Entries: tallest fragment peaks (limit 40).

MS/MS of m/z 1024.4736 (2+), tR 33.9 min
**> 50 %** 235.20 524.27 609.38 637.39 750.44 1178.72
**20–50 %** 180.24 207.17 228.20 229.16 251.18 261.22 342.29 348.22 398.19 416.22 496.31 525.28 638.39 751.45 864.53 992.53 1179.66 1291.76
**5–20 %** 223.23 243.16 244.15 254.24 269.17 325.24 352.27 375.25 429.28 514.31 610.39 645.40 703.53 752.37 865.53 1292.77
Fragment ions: 269.17 (y(2)), 416.22 (y(3)), 524.27 (b(5)), 637.39 (b(6)), 750.44 (b(7)), 864.53 (b(8)), 992.53 (b(9)), 1178.72 (b(11)), 1291.76 (b(12)), 703.53 (b(13)^2), 251.18 (y(2)-H2O), 398.19 (y(3)-H2O), 496.31 (a(5)), 609.38 (a(6)), 525.28 (b(5) M+1), 638.39 (b(6) M+1), 751.45 (b(7) M+1), 865.53 (b(8) M+1), 1179.66 (b(11) M+1), 1292.77 (b(12) M+1)
Best candidate: SDSPHIINQGEINNLM(+15.99)SY
Match probability: 99%
Other possibilities: none in contention
Elemental formula: C86H134N24O32S | Calculated mass: 2046.9317 Da | Mass error: +0.5 ppm | Intensity explained: 61% | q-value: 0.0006 | Taxon: Apis mellifera | Specificity: one end was not made by the enzyme | Residues whose order the peaks leave open: S1-H5, G10-E11, N14-L15, S17-Y18

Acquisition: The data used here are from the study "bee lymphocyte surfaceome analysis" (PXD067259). The sample analysed here came from Apis mellifera. The sample: material: hemocytes; extract: cell-surface tryptic shaving peptides. Peptides were generated by digestion with trypsin. Peptides were fragmented with HCD and the spectra were recorded on Orbitrap Exploris 240. Fragments were measured at unit resolution, so match them within 0.5 m/z.